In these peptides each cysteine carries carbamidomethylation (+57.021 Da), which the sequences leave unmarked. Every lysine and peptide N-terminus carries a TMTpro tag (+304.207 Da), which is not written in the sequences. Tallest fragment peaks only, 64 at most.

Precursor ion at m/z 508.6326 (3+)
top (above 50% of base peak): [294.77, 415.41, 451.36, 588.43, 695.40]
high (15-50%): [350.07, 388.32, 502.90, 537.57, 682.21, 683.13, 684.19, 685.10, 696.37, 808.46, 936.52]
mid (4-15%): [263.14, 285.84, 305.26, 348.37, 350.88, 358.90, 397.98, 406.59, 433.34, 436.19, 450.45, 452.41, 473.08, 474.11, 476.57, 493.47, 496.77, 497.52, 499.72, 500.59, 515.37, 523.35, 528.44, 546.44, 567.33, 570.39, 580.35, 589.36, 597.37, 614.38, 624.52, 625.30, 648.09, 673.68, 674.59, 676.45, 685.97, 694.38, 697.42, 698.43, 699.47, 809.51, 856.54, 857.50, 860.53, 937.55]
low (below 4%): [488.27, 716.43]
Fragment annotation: y1 +K 451.36; y2 +H 588.43; y2^2 294.77; y3 +Q 716.43; y4^2 +I 415.41; y6^2 +FD 546.44; b1 +Q 433.34; b2 +F 580.35; b3 +D 695.40; b4 +I 808.46; b5 +Q 936.52; y2-H2O 570.39; y3-H2O 698.43; y3-NH3 699.47; b6^2 or y6-H2O^2 537.57; parent-H2O^3 502.90; y1 M+1 452.41; y2 M+1 589.36; b3 M+1 696.37; b4 M+1 809.51; b5 M+1 937.55
Shortlist:
#1 QFDIQHK [99%]
Mods: only the fixed ones | Bond coverage: 6 of 6 | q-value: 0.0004 | Precursor neutral mass: 1522.876 Da | Order not shown by the fragments: none

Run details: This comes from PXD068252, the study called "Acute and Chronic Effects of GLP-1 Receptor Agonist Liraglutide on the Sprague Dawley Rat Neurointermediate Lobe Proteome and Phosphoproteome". Sampled organism(s): Rattus norvegicus. Digestion was done with trypsin. The spectra come from Orbitrap Fusion Lumos, and fragmentation was by CID. The fragment scans are low resolution (about ±0.5 m/z).